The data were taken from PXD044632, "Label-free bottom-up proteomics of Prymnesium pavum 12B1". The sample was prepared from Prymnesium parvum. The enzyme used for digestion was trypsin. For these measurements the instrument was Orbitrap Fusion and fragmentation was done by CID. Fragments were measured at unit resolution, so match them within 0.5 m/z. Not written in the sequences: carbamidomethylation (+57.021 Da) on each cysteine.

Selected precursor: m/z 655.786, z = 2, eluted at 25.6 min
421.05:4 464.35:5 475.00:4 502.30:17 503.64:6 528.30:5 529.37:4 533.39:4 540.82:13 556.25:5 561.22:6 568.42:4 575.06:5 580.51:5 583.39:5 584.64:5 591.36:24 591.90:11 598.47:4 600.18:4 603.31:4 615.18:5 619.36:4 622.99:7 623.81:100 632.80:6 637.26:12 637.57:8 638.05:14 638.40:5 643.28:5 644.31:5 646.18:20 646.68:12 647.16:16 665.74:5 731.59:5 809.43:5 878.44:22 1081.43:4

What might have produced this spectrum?
[Acetyl]-M[Oxidation]DKM[Oxidation]NDVVER (firm)

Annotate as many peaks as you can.
878.44 y_7; 502.30 y_4; 646.68 parent-H2O++; 580.51 b_4; 731.59 y_6; 809.43 b_6

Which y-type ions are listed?
y4, y6 and y7.

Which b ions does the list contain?
b4 and b6.